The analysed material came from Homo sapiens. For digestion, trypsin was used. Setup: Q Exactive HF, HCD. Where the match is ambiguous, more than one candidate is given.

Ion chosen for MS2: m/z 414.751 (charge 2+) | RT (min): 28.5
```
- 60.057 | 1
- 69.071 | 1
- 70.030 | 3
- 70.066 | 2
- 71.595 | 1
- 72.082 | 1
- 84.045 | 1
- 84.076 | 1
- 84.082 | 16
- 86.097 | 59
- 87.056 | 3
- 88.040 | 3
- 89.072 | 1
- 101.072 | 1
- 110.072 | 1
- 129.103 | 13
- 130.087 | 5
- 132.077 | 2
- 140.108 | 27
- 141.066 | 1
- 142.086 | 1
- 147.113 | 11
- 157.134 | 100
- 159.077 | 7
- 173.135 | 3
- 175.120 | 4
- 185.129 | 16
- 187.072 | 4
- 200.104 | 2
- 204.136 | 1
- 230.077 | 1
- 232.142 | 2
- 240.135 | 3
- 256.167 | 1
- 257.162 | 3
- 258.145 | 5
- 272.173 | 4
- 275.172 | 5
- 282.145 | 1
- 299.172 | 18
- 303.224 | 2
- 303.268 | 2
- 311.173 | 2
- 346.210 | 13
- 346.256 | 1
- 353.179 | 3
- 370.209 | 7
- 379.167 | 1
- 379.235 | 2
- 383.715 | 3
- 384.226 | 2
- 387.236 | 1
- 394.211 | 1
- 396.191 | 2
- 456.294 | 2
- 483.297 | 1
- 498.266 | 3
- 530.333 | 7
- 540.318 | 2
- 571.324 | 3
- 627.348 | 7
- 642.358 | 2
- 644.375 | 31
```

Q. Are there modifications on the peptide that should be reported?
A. Yes, as follows: propionylation on K4.

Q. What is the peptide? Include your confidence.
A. AINK[Propionyl]AQK (90%)

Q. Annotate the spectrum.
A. 84.045 [immonium Q-NH3]; 84.082 [immonium K-NH3]; 86.097 [immonium L/I]; 87.056 [immonium N]; 101.072 [immonium Q]; 129.103 [y1-H2O]; 130.087 [y1-NH3]; 147.113 [y1]; 157.134 [a2]; 185.129 [b2]; 200.104 [internal AQ]; 256.167 [internal K[Propionyl]A]; 257.162 [y2-H2O]; 258.145 [y2-NH3]; 275.172 [y2]; 282.145 [b3-NH3]; 299.172 [b3]; 346.210 [y3]; 370.209 [internal NK[Propionyl]A]; 379.235 [y6^2+]; 384.226 [internal K[Propionyl]AQ]; 483.297 [b4]; 498.266 [internal NK[Propionyl]AQ]; 530.333 [y4]; 627.348 [y5-NH3]; 644.375 [y5]

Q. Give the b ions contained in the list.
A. b2, b3 and b4.

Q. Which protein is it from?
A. Histone H2B type 1-M (H2BC14, Q99879), residues 18 to 24.